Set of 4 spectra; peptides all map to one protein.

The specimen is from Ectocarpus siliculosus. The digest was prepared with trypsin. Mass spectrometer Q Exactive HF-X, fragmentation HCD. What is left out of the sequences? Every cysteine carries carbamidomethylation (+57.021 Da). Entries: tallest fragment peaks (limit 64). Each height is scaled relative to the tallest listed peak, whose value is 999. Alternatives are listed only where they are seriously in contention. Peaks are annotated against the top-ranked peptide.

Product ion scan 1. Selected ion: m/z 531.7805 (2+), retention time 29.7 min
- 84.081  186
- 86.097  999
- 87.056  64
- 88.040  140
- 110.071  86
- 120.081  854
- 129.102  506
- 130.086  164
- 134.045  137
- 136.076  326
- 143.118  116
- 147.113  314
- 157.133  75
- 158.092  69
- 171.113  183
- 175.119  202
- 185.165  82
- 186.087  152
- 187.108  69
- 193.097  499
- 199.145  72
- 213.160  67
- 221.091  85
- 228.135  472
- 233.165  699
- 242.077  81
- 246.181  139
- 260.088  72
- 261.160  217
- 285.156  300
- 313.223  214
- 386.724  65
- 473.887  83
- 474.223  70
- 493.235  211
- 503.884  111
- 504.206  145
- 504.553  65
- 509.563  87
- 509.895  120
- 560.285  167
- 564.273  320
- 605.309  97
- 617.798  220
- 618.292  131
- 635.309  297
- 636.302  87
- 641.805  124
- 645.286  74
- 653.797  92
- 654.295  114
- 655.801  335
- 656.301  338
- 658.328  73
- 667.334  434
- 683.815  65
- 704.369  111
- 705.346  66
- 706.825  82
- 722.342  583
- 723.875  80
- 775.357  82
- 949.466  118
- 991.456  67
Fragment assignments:
m/z 86.097: L/I immonium
m/z 143.118: a2
m/z 158.092: y1-NH3
m/z 171.113: b2
m/z 175.119: y1
m/z 228.135: b3
m/z 493.235: y5
m/z 564.273: y6
m/z 618.292: y7-NH3
m/z 635.309: y7
m/z 722.342: y8
m/z 949.466: y11
Assignment: LGGLSAASSSGR
Posterior probability: 0.99

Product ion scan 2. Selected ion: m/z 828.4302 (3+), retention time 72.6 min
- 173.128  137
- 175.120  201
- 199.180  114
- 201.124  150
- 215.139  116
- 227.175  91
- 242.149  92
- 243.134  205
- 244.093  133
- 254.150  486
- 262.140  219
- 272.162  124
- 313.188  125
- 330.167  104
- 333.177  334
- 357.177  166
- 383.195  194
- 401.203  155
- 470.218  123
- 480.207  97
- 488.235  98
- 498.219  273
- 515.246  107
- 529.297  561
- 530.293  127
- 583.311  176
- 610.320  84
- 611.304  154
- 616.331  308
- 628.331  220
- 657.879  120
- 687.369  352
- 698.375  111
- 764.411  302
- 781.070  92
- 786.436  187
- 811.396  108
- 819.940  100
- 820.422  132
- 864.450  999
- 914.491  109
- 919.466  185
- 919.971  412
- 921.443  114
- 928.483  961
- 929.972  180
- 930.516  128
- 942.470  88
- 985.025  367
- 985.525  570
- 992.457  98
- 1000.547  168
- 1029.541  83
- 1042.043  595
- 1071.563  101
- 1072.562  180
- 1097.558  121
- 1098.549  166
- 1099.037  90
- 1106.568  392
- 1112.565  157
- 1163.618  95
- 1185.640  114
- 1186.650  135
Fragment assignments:
m/z 173.128: int SL-CO
m/z 201.124: int SL
m/z 215.139: int LE-CO
m/z 242.149: int LQ
m/z 243.134: int LE
m/z 244.093: int EN
m/z 254.150: b3-H2O
m/z 262.140: y2
m/z 272.162: b3
m/z 313.188: int LQA
m/z 330.167: int SLE
m/z 333.177: y3
m/z 357.177: int LEN
m/z 383.195: b4-H2O
m/z 401.203: b4
m/z 498.219: b5-NH3
m/z 515.246: b5
m/z 529.297: y5
m/z 610.320: b6-H2O
m/z 611.304: b6-NH3
m/z 616.331: y6
m/z 628.331: b6
m/z 687.369: y7
m/z 764.411: y15++
m/z 786.436: y8
m/z 820.422: y16-NH3++
m/z 864.450: y17++
m/z 914.491: y9
m/z 919.466: y18-H2O++
m/z 919.971: y18-NH3++
m/z 928.483: y18++
m/z 985.025: y19++
m/z 985.525: y10
m/z 1042.043: y20++
m/z 1072.562: y11
m/z 1097.558: y21-H2O++
m/z 1106.568: y21++
m/z 1185.640: y12
m/z 1186.650: y12 isotope
Assignment: ASLENLQAEADRISAQVASPVADK
Posterior probability: 0.99

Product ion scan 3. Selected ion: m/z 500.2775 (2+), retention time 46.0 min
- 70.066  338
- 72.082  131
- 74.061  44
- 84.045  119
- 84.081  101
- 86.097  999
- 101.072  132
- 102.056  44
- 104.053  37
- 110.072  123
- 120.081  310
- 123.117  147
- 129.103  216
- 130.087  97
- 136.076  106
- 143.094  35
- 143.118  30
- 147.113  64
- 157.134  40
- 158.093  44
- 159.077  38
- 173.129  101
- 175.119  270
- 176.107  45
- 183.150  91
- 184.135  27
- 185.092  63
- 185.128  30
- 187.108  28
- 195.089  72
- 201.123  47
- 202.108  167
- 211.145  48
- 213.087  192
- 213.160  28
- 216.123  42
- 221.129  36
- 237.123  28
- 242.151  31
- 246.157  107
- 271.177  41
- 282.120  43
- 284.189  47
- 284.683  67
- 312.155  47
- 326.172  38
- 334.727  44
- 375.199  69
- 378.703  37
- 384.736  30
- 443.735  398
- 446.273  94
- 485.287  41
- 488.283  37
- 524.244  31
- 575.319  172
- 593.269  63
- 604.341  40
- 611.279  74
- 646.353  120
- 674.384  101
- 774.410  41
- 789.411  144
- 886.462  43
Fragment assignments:
m/z 70.066: P immonium
m/z 72.082: V immonium
m/z 74.061: T immonium
m/z 84.045: E-H2O immonium
m/z 86.097: L/I immonium
m/z 102.056: E immonium
m/z 158.093: y1-NH3
m/z 175.119: y1
m/z 183.150: a2
m/z 185.092: int PD-CO
m/z 211.145: b2
m/z 213.087: int PD
m/z 312.155: int PDV
m/z 326.172: b3
m/z 443.735: y8++
m/z 446.273: y4
m/z 575.319: y5
m/z 674.384: y6
m/z 789.411: y7
m/z 886.462: y8
Assignment: LPDVETAVR
Posterior probability: 0.99
Probable co-eluting peptide: GHSLESIQASIEAR (3+), giving b2 195.089, y2 246.157, b3 282.120, y3 375.199, y4 488.283, b5 524.244, b6 611.279, y6 646.353, y7 774.410

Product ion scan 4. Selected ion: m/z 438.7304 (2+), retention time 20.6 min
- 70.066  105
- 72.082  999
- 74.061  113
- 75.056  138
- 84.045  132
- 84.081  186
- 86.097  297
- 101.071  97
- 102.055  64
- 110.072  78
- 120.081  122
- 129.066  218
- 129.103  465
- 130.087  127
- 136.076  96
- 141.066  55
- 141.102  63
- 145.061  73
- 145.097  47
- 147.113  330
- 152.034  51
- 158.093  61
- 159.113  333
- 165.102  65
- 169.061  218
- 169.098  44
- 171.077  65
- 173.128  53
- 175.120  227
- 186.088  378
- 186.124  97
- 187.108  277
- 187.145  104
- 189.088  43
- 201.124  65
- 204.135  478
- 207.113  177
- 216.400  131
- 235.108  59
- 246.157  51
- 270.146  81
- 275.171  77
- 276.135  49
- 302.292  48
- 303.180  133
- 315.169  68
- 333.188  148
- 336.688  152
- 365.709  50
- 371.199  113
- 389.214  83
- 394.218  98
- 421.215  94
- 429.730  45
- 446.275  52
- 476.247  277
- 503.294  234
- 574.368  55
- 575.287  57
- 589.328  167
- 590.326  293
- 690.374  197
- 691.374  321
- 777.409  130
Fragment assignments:
m/z 74.061: T immonium
m/z 84.045: Q-NH3 immonium
m/z 86.097: L/I immonium
m/z 101.071: Q immonium
m/z 158.093: a2
m/z 169.061: b2-NH3
m/z 175.120: y1
m/z 186.088: b2
m/z 246.157: y2
m/z 333.188: y3
m/z 429.730: p-H2O++
m/z 446.275: y4
m/z 503.294: y5
m/z 590.326: y6
m/z 691.374: y7
Assignment: GQTSGLSAR
Posterior probability: 0.99
Probable co-eluting peptide: VSTLSNGAK (2+), giving y1 147.113, b2 187.108, y3 275.171, y4 389.214, y5 476.247, y6 589.328, y8 777.409

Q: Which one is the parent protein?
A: Uncharacterized protein (Esi_0015_0028, D8LFG8).

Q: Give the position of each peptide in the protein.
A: LPDVETAVR (44-52), LGGLSAASSSGR (86-97), ASLENLQAEADRISAQVASPVADK (400-423), GQTSGLSAR (475-483).

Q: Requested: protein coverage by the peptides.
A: 54 of its 756 residues (7%).